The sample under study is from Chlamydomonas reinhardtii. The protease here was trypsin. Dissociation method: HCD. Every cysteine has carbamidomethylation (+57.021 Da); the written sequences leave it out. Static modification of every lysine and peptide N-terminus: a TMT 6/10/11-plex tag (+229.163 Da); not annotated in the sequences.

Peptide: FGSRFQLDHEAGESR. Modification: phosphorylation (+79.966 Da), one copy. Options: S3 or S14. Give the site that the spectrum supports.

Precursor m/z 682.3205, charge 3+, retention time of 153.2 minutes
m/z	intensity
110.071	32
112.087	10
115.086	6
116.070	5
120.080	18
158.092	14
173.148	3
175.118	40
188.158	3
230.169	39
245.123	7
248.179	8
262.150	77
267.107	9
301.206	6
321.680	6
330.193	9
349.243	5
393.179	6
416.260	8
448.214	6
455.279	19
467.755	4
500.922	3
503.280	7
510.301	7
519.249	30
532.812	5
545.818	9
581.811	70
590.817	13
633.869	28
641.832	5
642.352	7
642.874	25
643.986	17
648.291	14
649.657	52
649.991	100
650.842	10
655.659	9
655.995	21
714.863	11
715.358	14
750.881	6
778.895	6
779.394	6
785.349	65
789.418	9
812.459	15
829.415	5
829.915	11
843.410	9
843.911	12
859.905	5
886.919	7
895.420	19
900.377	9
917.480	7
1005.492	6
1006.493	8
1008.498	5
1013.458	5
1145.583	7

Localization to S3 is in line with y2 at 262.150, y5 at 519.249 and y7 at 785.349; localization to S14 is not. The peptide is FGS[Phospho]RFQLDHEAGESR; the site is S3.

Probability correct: 0.99
Annotation: [(649.991, "precursor-98^3+ isotope"), (262.150, "y2"), (581.811, "b8-98^2+"), (785.349, "y7"), (649.657, "precursor-98^3+"), (175.118, "y1"), (230.169, "whole tag"), (110.071, "imm H"), (519.249, "y5"), (120.080, "imm F"), (158.092, "y1-17"), (648.291, "y6"), (715.358, "b10-98^2+ isotope"), (843.911, "b13-98^2+ isotope"), (714.863, "b10-98^2+"), (112.087, "imm R-17"), (330.193, "b4-98^2+"), (843.410, "b13-98^2+"), (267.107, "internal HE"), (900.377, "y8"), (886.919, "b14-98^2+"), (245.123, "y2-17"), (503.280, "b3-98"), (393.179, "y7^2+"), (779.394, "b12-98^2+ isotope"), (448.214, "y4"), (778.895, "b12-98^2+"), (1013.458, "y9"), (349.243, "a1"), (467.755, "b6-98^2+")]